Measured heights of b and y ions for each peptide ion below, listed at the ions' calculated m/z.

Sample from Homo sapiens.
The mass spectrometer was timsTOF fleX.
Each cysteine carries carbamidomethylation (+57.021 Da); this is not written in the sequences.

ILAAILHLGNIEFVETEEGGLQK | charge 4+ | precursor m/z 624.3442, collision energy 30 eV
```
298.213 ... 100.0 "b3+"
1236.611 ... 71.9 "y11+"
631.341 ... 69.7 "y6+"
1016.625 ... 65.2 "b10+"
990.474 ... 47.2 "y9+"
502.298 ... 44.9 "y5+"
760.384 ... 44.9 "y7+"
861.431 ... 15.7 "y8+"
```

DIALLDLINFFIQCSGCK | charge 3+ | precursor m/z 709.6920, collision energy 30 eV
```
413.239 ... 100.0 "b4+"
754.435 ... 52.7 "b7+"
739.286 ... 52.2 "y6+"
300.155 ... 49.1 "b3+"
611.228 ... 43.2 "y5+"
426.689 ... 40.1 "y7++"
370.147 ... 36.9 "y6++"
630.779 ... 33.3 "y10++"
1373.634 ... 32.4 "y11+"
949.979 ... 31.1 "y16++"
526.324 ... 28.8 "b5+"
1275.698 ... 27.9 "b11+"
914.460 ... 26.6 "y15++"
1128.630 ... 26.6 "b10+"
852.370 ... 23.9 "y7+"
229.118 ... 22.1 "b2+"
451.197 ... 21.6 "y4+"
1260.550 ... 21.6 "y10+"
1146.507 ... 21.2 "y9+"
999.439 ... 20.7 "y8+"
641.350 ... 19.8 "b6+"
867.519 ... 18.9 "b8+"
981.562 ... 18.5 "b9+"
```

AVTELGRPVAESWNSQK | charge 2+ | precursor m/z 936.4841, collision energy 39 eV
```
994.568 ... 100.0 "b10+"
476.246 ... 93.8 "y4+"
662.326 ... 86.1 "y5+"
949.437 ... 70.8 "y8+"
923.531 ... 66.2 "b9+"
1123.611 ... 53.9 "b11+"
749.358 ... 30.8 "y6+"
```

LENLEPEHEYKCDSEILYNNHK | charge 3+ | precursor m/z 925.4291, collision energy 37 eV
```
906.915 ... 100.0 "y14++"
1189.036 ... 76.9 "b19++"
599.304 ... 70.9 "b5+"
1153.013 ... 70.1 "y18++"
1050.483 ... 60.7 "b17++"
788.405 ... 59.0 "y6+"
1088.492 ... 49.6 "y17++"
1091.500 ... 39.3 "b9+"
470.261 ... 35.0 "b4+"
962.458 ... 17.9 "b8+"
901.489 ... 9.4 "y7+"
```

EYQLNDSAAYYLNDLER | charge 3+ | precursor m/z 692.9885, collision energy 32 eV
```
759.400 ... 100.0 "y6+"
646.315 ... 82.5 "y5+"
922.463 ... 47.5 "y7+"
992.432 ... 45.5 "b9+"
543.267 ... 44.8 "y8++"
421.172 ... 44.0 "b3+"
532.273 ... 41.6 "y4+"
461.735 ... 38.9 "y7++"
921.395 ... 37.7 "b8+"
1085.526 ... 37.0 "y8+"
828.897 ... 36.2 "y14++"
892.926 ... 35.8 "y15++"
534.256 ... 30.0 "b4+"
1318.559 ... 25.3 "b11+"
1156.563 ... 23.7 "y9+"
380.203 ... 23.0 "y6++"
763.326 ... 21.0 "b6+"
1155.495 ... 18.7 "b10+"
648.299 ... 17.1 "b5+"
850.358 ... 9.3 "b7+"
417.246 ... 8.9 "y3+"
```

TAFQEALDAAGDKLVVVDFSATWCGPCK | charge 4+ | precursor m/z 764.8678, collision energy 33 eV
```
908.375 ... 100.0 "y7+"
404.196 ... 69.9 "y3+"
621.248 ... 68.2 "y5+"
815.428 ... 56.6 "b16++"
454.691 ... 51.3 "y7++"
807.328 ... 50.4 "y6+"
765.894 ... 43.4 "b15++"
461.218 ... 42.5 "y4+"
1066.444 ... 39.8 "y9+"
1328.540 ... 35.4 "y11+"
979.412 ... 8.9 "y8+"
```

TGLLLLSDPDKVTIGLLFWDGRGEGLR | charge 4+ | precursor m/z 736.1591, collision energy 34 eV
```
677.385 ... 100.0 "b13++"
577.327 ... 75.6 "b11++"
687.390 ... 60.5 "y6+"
709.881 ... 60.5 "y12++"
794.933 ... 54.6 "y14++"
738.391 ... 54.0 "y13++"
653.339 ... 48.0 "y11++"
762.438 ... 47.4 "b15++"
596.797 ... 46.7 "y10++"
498.329 ... 42.8 "b5+"
272.160 ... 42.1 "b3+"
744.411 ... 42.1 "y7+"
523.262 ... 40.1 "y9++"
611.413 ... 40.1 "b6+"
875.522 ... 40.1 "b17++"
385.245 ... 38.8 "b4+"
626.861 ... 34.9 "b12++"
1065.079 ... 26.3 "y19++"
```

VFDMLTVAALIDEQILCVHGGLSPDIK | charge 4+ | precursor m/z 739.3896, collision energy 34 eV
```
890.949 ... 100.0 "y16++"
591.800 ... 97.8 "y11++"
1075.070 ... 97.8 "y20++"
947.491 ... 93.5 "y17++"
648.342 ... 85.9 "y12++"
1004.033 ... 85.9 "y18++"
833.435 ... 83.7 "y15++"
704.884 ... 71.7 "y13++"
877.449 ... 69.6 "b8+"
806.412 ... 66.3 "b7+"
493.212 ... 63.0 "b4+"
707.343 ... 59.8 "b6+"
472.277 ... 47.8 "y4+"
948.486 ... 41.3 "b9+"
786.436 ... 38.0 "y8+"
```

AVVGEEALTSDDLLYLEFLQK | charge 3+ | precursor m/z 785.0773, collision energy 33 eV
```
777.451 ... 100.0 "y6+"
940.514 ... 82.6 "y7+"
388.255 ... 58.4 "y3+"
275.171 ... 54.6 "y2+"
641.358 ... 54.1 "y10++"
664.366 ... 52.2 "y5+"
1092.060 ... 45.4 "y19++"
1187.543 ... 43.0 "b12+"
470.761 ... 42.0 "y7++"
656.325 ... 41.1 "b7+"
1042.525 ... 38.6 "y18++"
456.245 ... 38.2 "b5+"
792.911 ... 38.2 "y13++"
1053.598 ... 38.2 "y8+"
769.409 ... 35.3 "b8+"
870.457 ... 34.8 "b9+"
949.493 ... 32.9 "y16++"
1072.516 ... 27.5 "b11+"
535.324 ... 26.6 "y4+"
585.288 ... 24.6 "b6+"
1300.627 ... 23.2 "b13+"
1413.711 ... 23.2 "b14+"
1576.774 ... 21.3 "b15+"
742.388 ... 19.8 "y12++"
1166.682 ... 17.9 "y9+"
583.845 ... 13.5 "y9++"
1014.015 ... 13.5 "y17++"
527.303 ... 7.7 "y8++"
957.489 ... 4.8 "b10+"
```

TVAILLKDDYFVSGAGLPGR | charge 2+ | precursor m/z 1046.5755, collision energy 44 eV
```
969.562 ... 100.0 "b9+"
385.245 ... 91.4 "b4+"
1238.616 ... 78.9 "y12+"
739.508 ... 75.0 "b7+"
1132.625 ... 71.1 "b10+"
329.193 ... 63.5 "y3+"
499.299 ... 63.5 "y5+"
714.389 ... 63.5 "y8+"
1465.794 ... 62.5 "b13+"
960.526 ... 57.7 "y10+"
611.413 ... 55.8 "b6+"
1378.762 ... 48.1 "b12+"
1123.589 ... 45.2 "y11+"
854.535 ... 39.4 "b8+"
627.357 ... 38.5 "y7+"
1481.738 ... 25.0 "y14+"
813.458 ... 21.2 "y9+"
```

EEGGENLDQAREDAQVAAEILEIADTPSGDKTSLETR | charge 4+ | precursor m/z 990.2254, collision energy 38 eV
```
860.423 ... 100.0 "y16++"
259.092 ... 95.7 "b2+"
1063.485 ... 86.3 "b20++"
795.902 ... 81.2 "y15++"
595.804 ... 78.6 "y11++"
973.508 ... 76.1 "y18++"
646.328 ... 74.4 "y12++"
1158.600 ... 72.7 "y22++"
1120.027 ... 67.5 "b21++"
821.851 ... 54.7 "b15++"
942.422 ... 50.4 "b18++"
1038.029 ... 48.7 "y19++"
1006.943 ... 47.9 "b19++"
739.360 ... 46.1 "y14++"
757.821 ... 46.1 "b14++"
729.305 ... 42.7 "b7+"
1109.066 ... 42.7 "y21++"
600.268 ... 41.9 "b11++"
906.903 ... 40.2 "b17++"
949.495 ... 37.6 "y8+"
502.178 ... 36.7 "b5+"
1073.547 ... 34.2 "y20++"
1291.649 ... 29.9 "y12+"
916.965 ... 28.2 "y17++"
1406.676 ... 18.8 "y13+"
1190.601 ... 8.5 "y11+"
```

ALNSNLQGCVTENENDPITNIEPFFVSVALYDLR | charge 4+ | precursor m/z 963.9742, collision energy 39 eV
```
713.890 ... 100.0 "y12++"
613.330 ... 66.7 "b6+"
468.761 ... 59.9 "y8++"
288.203 ... 55.6 "y2+"
1047.567 ... 55.6 "y18++"
679.377 ... 54.6 "y5+"
386.203 ... 53.1 "b4+"
778.411 ... 50.7 "y13++"
750.414 ... 49.3 "y6+"
566.293 ... 47.3 "y4+"
958.441 ... 46.9 "b9+"
741.389 ... 41.1 "b7+"
1158.557 ... 39.1 "b11+"
403.230 ... 37.2 "y3+"
518.295 ... 33.3 "y9++"
942.499 ... 30.9 "y16++"
936.515 ... 27.1 "y8+"
1035.583 ... 26.6 "y9+"
1182.652 ... 26.1 "y10+"
1162.102 ... 24.6 "y20++"
798.410 ... 22.2 "b8+"
849.483 ... 17.9 "y7+"
500.246 ... 14.5 "b5+"
1057.510 ... 12.6 "b10+"
1287.600 ... 5.3 "b12+"
1329.720 ... 4.8 "y11+"
```

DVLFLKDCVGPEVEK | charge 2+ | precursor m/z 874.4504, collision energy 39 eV
```
917.440 ... 100.0 "y8+"
475.255 ... 91.1 "b4+"
1420.714 ... 64.3 "y12+"
588.339 ... 61.6 "b5+"
716.434 ... 61.6 "b6+"
658.341 ... 59.8 "y6+"
328.187 ... 55.4 "b3+"
1273.646 ... 48.2 "y11+"
1160.562 ... 42.8 "y10+"
1032.467 ... 39.3 "y9+"
601.319 ... 34.8 "y5+"
1090.560 ... 26.8 "b9+"
```

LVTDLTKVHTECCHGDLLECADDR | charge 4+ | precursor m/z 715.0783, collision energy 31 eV
```
476.210 ... 100.0 "y4+"
779.374 ... 92.1 "b13++"
730.798 ... 91.0 "y12++"
870.529 ... 74.2 "b8+"
991.451 ... 71.9 "y8+"
925.859 ... 68.6 "y15++"
636.241 ... 50.6 "y5+"
765.283 ... 49.4 "y6+"
878.367 ... 30.3 "y7+"
405.173 ... 14.6 "y3+"
```